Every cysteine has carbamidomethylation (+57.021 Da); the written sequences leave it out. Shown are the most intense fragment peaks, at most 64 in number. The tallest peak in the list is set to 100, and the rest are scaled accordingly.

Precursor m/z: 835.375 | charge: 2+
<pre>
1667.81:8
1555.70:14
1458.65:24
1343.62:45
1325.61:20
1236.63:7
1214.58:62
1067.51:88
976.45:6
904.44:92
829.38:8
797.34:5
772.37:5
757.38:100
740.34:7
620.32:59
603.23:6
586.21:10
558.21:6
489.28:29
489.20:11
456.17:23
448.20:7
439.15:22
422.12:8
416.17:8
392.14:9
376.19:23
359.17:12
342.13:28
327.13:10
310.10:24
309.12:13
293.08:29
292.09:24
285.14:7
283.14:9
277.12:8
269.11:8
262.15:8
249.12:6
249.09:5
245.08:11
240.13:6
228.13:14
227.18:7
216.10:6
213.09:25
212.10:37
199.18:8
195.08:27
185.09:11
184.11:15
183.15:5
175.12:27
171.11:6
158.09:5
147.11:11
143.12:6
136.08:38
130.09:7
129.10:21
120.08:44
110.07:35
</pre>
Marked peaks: y1 175.12 | y2 262.15 | y3 376.19 | y4 489.28 | y5 620.32 | y6 757.38 | y7 904.44 | y8 1067.51 | y9 1214.58 | y10 1343.62 | y11 1458.65 | y12 1555.70 | b2 212.10 | b3 327.13 | b4 456.17 | y1-NH3 158.09 | y3-NH3 359.17 | y6-NH3 740.34 | y10-H2O 1325.61 | b2-NH3 195.08 | b3-H2O 309.12 | b3-NH3 310.10 | b4-NH3 439.15 | b5-NH3 586.21 | a2 184.11 | PD-CO internal 185.09 | PD internal 213.09 | IN internal 228.13 | DE internal 245.08 | EF-CO internal 249.12 | HM internal 269.11 | EF internal 277.12 | FH internal 285.14 | PDE internal 342.13 | DEF internal 392.14 | FHM internal 416.17 | YFH internal 448.20 | PDEF internal 489.20 | imm(H) 110.07 | imm(F) 120.08 | imm(Y) 136.08
Best hit: NPDEFYFHMINSR
Match confidence: near certain
Bonds covered: 12 of 12; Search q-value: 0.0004

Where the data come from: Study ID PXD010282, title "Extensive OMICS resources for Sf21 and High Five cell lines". Species listed for the study: Spodoptera frugiperda and Trichoplusia ni. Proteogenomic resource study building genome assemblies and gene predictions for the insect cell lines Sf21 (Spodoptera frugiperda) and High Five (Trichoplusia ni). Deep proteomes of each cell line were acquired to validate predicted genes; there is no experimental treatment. Conditions of this sample: strain: Sf21; material: cells; extract: tryptic peptides, high pH reversed-phase prefractionated; method: MaxQuant Andromeda peak list, HCD FTMS. Enzyme used for proteolysis: trypsin. The peak lists were processed by MaxQuant, which moves fragments of known charge to their 1+ m/z.